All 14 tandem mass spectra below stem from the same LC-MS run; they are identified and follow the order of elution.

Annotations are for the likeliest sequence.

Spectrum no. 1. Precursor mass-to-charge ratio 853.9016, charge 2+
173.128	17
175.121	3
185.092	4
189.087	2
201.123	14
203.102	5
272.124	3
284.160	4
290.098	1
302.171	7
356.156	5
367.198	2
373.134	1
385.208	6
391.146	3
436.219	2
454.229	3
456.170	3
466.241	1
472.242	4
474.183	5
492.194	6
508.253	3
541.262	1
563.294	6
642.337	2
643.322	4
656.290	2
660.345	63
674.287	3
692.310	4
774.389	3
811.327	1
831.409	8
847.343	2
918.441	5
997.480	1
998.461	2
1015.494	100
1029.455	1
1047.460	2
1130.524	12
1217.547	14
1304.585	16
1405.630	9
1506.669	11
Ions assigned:
ion	m/z
a2	173.13
y1	175.12
int PS	185.09
int TS	189.09
b2	201.12
int TT	203.10
b3-H2O	284.16
int SSD	290.10
b3	302.17
int PSGN	356.16
b4-H2O	385.21
int TSSD	391.15
y3	466.24
b5-H2O	472.24
y9++	508.25
y4	563.29
y5-NH3	643.32
y5	660.35
b7	692.31
y6	774.39
y7	831.41
y8	918.44
y9-H2O	997.48
y9-NH3	998.46
y9	1015.49
b11-H2O	1029.46
b11	1047.46
y10	1130.52
y11	1217.55
y12	1304.59
y13	1405.63
y14	1506.67
ID: TVTTSSDPSGNPPYQR
Probability: 99%

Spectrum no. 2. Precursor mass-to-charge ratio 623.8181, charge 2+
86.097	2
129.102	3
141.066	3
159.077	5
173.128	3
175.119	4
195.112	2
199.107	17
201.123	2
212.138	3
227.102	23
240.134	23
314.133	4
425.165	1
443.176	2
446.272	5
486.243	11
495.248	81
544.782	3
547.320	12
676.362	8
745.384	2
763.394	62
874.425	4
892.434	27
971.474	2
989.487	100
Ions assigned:
ion	m/z
imm L/I	86.10
b2-H2O	141.07
b2	159.08
int TV-CO	173.13
y1	175.12
int PE-CO	199.11
int TV	201.12
int PE	227.10
b3-H2O	240.13
int PES	314.13
int PESE	443.18
y4	446.27
y9-H2O++	486.24
y9++	495.25
y10++	544.78
y5	547.32
y6	676.36
y7-H2O	745.38
y7	763.39
y8-H2O	874.43
y8	892.43
y9-H2O	971.47
y9	989.49
ID: GTVPESETGTLR
Probability: 99%

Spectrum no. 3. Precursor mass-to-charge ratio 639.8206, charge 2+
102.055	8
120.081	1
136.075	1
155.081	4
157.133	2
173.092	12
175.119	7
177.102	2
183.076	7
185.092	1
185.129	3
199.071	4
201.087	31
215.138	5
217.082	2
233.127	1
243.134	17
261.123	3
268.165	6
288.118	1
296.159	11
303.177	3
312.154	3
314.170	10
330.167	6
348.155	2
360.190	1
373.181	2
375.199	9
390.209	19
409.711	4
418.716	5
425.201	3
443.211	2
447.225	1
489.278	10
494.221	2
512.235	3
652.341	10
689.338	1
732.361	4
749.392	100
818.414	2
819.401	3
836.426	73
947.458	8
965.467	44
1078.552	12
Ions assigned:
ion	m/z
a1	102.06
imm Y	136.08
int AL-CO	157.13
a2	173.09
y1	175.12
b2-H2O	183.08
int SP	185.09
int AL	185.13
int ES-H2O	199.07
b2	201.09
int LE-CO	215.14
int ES	217.08
int PY-CO	233.13
int LE	243.13
int PY	261.12
b3-H2O	296.16
y2	303.18
int LES-H2O	312.15
b3	314.17
int LES	330.17
int SPY	348.16
int PYV	360.19
y3-NH3	373.18
y6++	375.20
y3	390.21
y7-H2O++	409.71
y7++	418.72
b4-H2O	425.20
b4	443.21
int SPYV	447.23
y4	489.28
b5-H2O	512.24
y5	652.34
y6-NH3	732.36
y6	749.39
y7-H2O	818.41
y7-NH3	819.40
y7	836.43
y8-H2O	947.46
y8	965.47
y9	1078.55
ID: EALESPYVSQR
Probability: 99%

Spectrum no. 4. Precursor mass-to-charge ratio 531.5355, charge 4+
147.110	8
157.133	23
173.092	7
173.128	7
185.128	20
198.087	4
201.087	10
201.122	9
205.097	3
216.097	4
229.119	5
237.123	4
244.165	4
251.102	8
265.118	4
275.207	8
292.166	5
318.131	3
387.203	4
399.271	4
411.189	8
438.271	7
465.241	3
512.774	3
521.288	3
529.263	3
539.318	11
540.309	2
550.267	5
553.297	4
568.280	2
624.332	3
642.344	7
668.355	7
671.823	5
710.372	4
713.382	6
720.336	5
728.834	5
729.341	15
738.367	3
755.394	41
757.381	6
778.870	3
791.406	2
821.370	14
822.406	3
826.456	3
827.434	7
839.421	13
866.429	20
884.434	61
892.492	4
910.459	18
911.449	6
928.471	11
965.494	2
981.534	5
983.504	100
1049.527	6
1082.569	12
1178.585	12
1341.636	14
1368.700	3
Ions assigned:
ion	m/z
y1	147.11
a2	157.13
int AE-CO	173.09
int TV-CO	173.13
b2	185.13
int NT-H2O	198.09
int AE	201.09
int TV	201.12
int NT	216.10
int VE	229.12
int TY-CO	237.12
int TY	265.12
y2	275.21
int YK	292.17
int SET	318.13
y3	438.27
b10-NH3++	512.77
b10++	521.29
y4	539.32
b6-H2O	624.33
b6	642.34
y5	668.36
y6-NH3	738.37
y6	755.39
y7-H2O	866.43
y7	884.43
y8-H2O	965.49
y8	983.50
y9	1082.57
y12	1368.70
ID: IAEAKELANTVVESETYKK
Probability: 99%

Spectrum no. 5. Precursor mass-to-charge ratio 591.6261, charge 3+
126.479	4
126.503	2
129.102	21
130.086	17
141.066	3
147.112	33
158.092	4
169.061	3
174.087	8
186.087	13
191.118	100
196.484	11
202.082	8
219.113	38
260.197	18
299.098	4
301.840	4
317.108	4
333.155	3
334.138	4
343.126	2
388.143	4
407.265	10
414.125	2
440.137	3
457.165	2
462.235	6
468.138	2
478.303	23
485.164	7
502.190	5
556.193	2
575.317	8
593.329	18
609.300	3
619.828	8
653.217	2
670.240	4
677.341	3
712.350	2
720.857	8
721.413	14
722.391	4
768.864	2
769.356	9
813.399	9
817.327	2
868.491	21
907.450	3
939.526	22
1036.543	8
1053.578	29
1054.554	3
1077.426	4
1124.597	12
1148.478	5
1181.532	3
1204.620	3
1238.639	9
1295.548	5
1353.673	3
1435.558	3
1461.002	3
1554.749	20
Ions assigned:
ion	m/z
y1-H2O	129.10
y1-NH3	130.09
y1	147.11
int AN-CO	158.09
int NS-CO	174.09
int AN	186.09
a2	191.12
int NS	202.08
b2	219.11
y2	260.20
int NSD-H2O	299.10
int NSD	317.11
b3	333.16
int DAF	334.14
int ANSD	388.14
y3	407.27
int AFKD	462.24
y4	478.30
y5-H2O	575.32
y5	593.33
y11++	619.83
y12++	677.34
y13-NH3++	712.35
y13++	720.86
y6	721.41
y14-H2O++	768.86
y14-NH3++	769.36
y15++	813.40
y7	868.49
y8	939.53
y9-NH3	1036.54
y9	1053.58
y10	1124.60
y11	1238.64
b12	1295.55
y12	1353.67
y14	1554.75
ID: FANSDNANAFKDAFIK
Probability: 99%

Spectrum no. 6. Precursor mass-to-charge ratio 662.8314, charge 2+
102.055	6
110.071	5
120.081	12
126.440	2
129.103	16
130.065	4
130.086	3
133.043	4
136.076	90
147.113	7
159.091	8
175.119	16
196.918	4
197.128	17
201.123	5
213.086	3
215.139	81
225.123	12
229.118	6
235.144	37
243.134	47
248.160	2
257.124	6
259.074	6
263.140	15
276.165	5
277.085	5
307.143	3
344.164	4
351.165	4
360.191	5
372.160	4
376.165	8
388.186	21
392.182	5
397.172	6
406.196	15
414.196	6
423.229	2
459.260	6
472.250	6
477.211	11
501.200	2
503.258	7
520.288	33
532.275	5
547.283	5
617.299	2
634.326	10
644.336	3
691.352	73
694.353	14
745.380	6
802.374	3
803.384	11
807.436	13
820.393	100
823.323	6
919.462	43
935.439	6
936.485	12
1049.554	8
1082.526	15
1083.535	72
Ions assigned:
ion	m/z
a1	102.06
imm F	120.08
imm Y	136.08
y1	175.12
int VE-CO	201.12
a2	215.14
b2-H2O	225.12
int VE	229.12
int YV-CO	235.14
b2	243.13
int YV	263.14
y2	276.17
b3-H2O	388.19
int YVE	392.18
b3	406.20
y3	423.23
y4-NH3	503.26
y4	520.29
y5-NH3	617.30
y5	634.33
y6	691.35
y7-H2O	802.37
y7	820.39
y8	919.46
y9	1082.53
ID: EIYVEGNPFTR
Probability: 99%

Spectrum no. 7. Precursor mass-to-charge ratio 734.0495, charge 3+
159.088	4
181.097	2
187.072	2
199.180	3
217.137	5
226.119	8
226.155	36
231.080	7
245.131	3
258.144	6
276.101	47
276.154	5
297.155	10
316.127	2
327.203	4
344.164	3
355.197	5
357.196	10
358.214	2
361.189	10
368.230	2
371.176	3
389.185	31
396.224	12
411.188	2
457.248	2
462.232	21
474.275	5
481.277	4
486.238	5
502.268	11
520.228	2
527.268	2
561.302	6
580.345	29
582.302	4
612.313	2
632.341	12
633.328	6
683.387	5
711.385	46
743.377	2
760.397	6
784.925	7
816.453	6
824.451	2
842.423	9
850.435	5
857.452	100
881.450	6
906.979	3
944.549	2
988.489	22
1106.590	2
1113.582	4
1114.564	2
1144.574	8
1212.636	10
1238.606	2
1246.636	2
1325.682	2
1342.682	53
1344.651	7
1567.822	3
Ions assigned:
ion	m/z
int ML-CO	217.14
int PQ	226.12
int PK	226.16
int ML	245.13
y2-H2O	258.14
b3	276.10
y2	276.15
int PQA	297.16
int WE	316.13
int KPT	327.20
int PTGV	355.20
int MPK	357.20
int MLI	358.21
a4	361.19
b4-H2O	371.18
b4	389.19
int PQAV	396.22
y3	462.23
a5	474.28
int PKPTG	481.28
y8-NH3++	486.24
b5	502.27
y4	561.30
int PKPTGV	580.35
int PQAVW	582.30
y5	632.34
y6-NH3	743.38
y6	760.40
y7	857.45
y8	988.49
b11	1113.58
y10	1144.57
b12	1212.64
b13-H2O	1325.68
y12	1342.68
y14	1567.82
ID: SGMLIMPKPTGVMPQAVWEK
Probability: 99%

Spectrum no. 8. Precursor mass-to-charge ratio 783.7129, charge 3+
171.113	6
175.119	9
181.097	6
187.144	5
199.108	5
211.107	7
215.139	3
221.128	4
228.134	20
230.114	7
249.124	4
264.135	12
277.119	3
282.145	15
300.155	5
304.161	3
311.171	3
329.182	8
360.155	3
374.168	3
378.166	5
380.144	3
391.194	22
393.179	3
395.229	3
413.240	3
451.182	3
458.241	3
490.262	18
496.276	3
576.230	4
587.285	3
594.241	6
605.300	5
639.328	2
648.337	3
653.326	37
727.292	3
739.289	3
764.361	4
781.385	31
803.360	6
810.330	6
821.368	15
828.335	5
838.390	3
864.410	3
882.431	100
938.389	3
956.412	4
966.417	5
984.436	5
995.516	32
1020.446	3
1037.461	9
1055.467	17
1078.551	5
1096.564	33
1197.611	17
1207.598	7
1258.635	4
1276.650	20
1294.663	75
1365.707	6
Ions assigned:
ion	m/z
int PT-CO	171.11
y1	175.12
int PT-H2O	181.10
int TI-CO	187.14
int PT	199.11
b2-NH3	211.11
int TI	215.14
int TF-CO	221.13
b2	228.13
int QT	230.11
int TF	249.12
int FE	277.12
int PTT-H2O	282.15
int PTT	300.16
y2	304.16
b3-H2O	311.17
b3	329.18
int TFE-H2O	360.16
y3-NH3	374.17
int TFE	378.17
int TDY	380.14
y3	391.19
int TQY	393.18
int PTTI	413.24
int TDYA	451.18
b4-H2O	458.24
y4	490.26
b5-H2O	587.29
y11-NH3++	639.33
y5	653.33
y6-NH3	764.36
y6	781.39
b7-H2O	803.36
b7	821.37
y7	882.43
b8-H2O	966.42
b8	984.44
y8	995.52
b9-H2O	1037.46
b9	1055.47
y9-H2O	1078.55
y9	1096.56
y10	1197.61
y11-H2O	1276.65
y11	1294.66
y12	1365.71
ID: VQTFETDYAPTTITQYVSER
Probability: 99%

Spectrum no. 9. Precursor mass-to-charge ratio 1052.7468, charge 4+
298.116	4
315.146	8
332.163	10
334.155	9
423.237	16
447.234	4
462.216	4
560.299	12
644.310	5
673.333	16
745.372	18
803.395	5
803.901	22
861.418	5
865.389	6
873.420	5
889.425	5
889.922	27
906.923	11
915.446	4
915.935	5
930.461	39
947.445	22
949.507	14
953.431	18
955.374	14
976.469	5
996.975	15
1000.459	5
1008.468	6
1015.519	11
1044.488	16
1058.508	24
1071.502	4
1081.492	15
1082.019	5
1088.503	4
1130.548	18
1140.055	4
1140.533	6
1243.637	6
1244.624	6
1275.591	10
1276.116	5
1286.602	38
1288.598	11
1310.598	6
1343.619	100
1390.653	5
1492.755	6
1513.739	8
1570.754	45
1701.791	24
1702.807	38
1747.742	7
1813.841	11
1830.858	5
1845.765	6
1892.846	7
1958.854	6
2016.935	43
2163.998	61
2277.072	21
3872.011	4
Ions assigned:
ion	m/z
int WQ	315.15
b3-H2O	332.16
int FW	334.16
y3	423.24
int FWQ	462.22
y4	560.30
y6	745.37
b15-NH3++	865.39
y7	873.42
y17-NH3++	906.92
y17++	915.45
y8	930.46
b9	976.47
y18++	1008.47
y9	1058.51
y19++	1082.02
b18-NH3++	1088.50
y11	1286.60
b21-H2O++	1310.60
y12	1343.62
y14	1513.74
y15	1570.75
y16	1701.79
y16 isotope	1702.81
ID: VSYPQGSKEYYQTQSWLFWQMGGLGPMQGQANHFTR
Probability: 90%

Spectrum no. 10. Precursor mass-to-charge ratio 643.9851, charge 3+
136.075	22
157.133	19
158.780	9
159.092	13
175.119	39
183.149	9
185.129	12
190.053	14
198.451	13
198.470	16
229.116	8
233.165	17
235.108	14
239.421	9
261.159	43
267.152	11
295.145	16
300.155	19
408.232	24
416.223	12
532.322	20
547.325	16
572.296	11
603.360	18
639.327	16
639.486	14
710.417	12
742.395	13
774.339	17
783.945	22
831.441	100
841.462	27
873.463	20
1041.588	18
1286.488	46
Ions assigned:
ion	m/z
y1	175.12
b1	190.05
y7++	416.22
y4	532.32
b6	774.34
y7	831.44
y9	1041.59
ID: [Acetyl]-M[Oxidation]QQSQLDPLPSDLPFR
Probability: 90%

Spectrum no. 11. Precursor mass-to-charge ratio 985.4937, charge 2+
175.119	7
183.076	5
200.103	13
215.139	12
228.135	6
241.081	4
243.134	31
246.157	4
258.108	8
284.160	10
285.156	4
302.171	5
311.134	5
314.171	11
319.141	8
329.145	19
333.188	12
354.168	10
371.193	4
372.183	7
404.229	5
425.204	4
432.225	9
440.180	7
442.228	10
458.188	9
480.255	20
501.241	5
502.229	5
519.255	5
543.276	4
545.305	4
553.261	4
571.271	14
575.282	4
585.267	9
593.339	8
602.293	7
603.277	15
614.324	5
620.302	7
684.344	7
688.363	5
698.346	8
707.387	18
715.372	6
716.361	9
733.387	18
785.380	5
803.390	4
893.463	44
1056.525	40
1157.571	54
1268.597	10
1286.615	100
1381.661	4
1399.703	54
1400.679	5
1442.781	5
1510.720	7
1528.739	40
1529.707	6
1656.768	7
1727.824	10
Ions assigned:
ion	m/z
y1	175.12
int AQ	200.10
a2	215.14
int NI	228.14
b2	243.13
y2	246.16
int QE	258.11
int EAQ-H2O	311.13
b3	314.17
int EAQ	329.15
y3	333.19
int QEI	371.19
b4-NH3	425.20
b4	442.23
int EAQE	458.19
y4	480.26
a5	543.28
b5-H2O	553.26
b5	571.27
y5	593.34
y6	707.39
y7	893.46
y8	1056.53
y9	1157.57
y10-H2O	1268.60
y10	1286.62
y11	1399.70
y12-H2O	1510.72
y12	1528.74
y14	1727.82
ID: IEAQEIETYWNIFSAR
Probability: 90%

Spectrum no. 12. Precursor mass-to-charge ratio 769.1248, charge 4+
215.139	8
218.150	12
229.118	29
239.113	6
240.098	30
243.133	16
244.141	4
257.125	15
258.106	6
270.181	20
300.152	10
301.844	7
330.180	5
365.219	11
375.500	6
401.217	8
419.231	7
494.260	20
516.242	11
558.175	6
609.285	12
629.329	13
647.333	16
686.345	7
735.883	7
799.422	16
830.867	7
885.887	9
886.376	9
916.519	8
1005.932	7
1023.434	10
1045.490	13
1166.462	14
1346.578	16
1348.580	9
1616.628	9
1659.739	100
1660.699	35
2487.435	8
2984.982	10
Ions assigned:
ion	m/z
int LE-CO	215.14
y2	218.15
b2	229.12
int EQ-H2O	240.10
int LE	243.13
int QQ	257.13
int EQ	258.11
int VIG	270.18
b3	300.15
y3	365.22
int AFTV	419.23
y4	494.26
y5	609.29
b6-H2O	629.33
b6	647.33
b8-H2O	799.42
y15-NH3++	885.89
b9	916.52
y8	1045.49
y11	1346.58
y14	1659.74
ID: LDAFTVIGVLEQQPTDGEDHWLDEFAK
Probability: 90%

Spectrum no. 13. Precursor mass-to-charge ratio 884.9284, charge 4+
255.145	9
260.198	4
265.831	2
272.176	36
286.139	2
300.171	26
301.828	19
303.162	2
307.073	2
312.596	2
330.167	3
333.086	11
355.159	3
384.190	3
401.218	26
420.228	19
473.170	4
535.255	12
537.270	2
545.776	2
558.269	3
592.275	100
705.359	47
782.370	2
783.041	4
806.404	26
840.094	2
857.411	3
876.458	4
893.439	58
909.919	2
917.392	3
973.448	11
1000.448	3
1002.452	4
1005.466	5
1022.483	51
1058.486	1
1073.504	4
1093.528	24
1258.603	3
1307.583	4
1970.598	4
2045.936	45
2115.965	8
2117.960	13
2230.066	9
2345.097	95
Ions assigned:
ion	m/z
y2	260.20
a2	272.18
int DVA	286.14
b2	300.17
int DIT	330.17
int GDC[Carbamidomethyl]	333.09
b3	401.22
y3	420.23
int PEMD	473.17
y4	535.26
y5	592.28
y6	705.36
b19+++	782.37
y7	806.40
y8	893.44
b16++	1002.45
y9	1022.48
y10	1093.53
b18	2230.07
b19	2345.10
ID: WLTPEMDKWEDKDITDLLDVAESTLGDC[Carbamidomethyl]IK
Probability: 90%

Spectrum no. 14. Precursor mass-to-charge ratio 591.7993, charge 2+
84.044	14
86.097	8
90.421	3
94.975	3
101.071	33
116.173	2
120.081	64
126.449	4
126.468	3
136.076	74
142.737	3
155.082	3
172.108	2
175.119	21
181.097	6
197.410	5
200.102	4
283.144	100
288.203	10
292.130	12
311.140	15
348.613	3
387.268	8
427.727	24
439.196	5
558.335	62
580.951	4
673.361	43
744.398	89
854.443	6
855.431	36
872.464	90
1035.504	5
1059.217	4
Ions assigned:
ion	m/z
imm Q-NH3	84.04
imm L/I	86.10
imm Q	101.07
imm F	120.08
imm Y	136.08
int QA-CO	172.11
y1	175.12
int QA	200.10
a2	283.14
y2	288.20
int YQ	292.13
b2	311.14
y3	387.27
y8-H2O++	427.73
b3	439.20
y5	558.34
y6	673.36
y7	744.40
y8-H2O	854.44
y8-NH3	855.43
y8	872.46
y9	1035.50
ID: FYQADGNVLR
Probability: 99%

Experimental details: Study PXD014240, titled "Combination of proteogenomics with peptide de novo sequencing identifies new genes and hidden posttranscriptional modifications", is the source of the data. Sample from Sordaria macrospora. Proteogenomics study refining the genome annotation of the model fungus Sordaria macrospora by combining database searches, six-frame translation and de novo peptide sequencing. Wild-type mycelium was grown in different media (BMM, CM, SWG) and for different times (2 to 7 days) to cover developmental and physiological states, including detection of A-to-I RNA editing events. The proteins were cleaved with trypsin.